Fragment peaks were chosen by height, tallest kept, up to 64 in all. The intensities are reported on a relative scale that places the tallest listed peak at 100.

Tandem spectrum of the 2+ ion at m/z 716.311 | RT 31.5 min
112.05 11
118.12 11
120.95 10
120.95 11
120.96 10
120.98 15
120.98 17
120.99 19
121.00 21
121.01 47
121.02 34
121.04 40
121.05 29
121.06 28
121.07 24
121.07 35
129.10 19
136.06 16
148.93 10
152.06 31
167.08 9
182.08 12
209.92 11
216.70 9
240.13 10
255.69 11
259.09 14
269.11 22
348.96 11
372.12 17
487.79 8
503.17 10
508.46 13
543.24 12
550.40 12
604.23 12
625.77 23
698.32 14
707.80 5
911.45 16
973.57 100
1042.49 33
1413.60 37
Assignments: 182.08 y1 +Y, 269.11 y2 +S, 911.45 y7, 1042.49 y8 +M, 259.09 b2 +EE, 625.77 b10^2, 372.12 b3-H2O, 707.80 precursor-NH3^2
Best hit: EEMMEQKEKSY
Confidence in the match: confident
Modified residues: none | Theoretical neutral mass: 1430.6058 Da | Intensity explained: 17% | Precursor neutral mass: 1430.607 Da

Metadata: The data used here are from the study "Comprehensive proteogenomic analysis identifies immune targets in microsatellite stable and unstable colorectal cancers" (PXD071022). The specimen is from Homo sapiens. Experimental condition: material: primary tumor tissue (large intestine); clinical group: colorectal adenocarcinoma; extract: HLA class I peptides (W6/32 immunoprecipitation). Was there a digestion step? No, the peptides were measured without protease treatment. Measured on Orbitrap Ascend.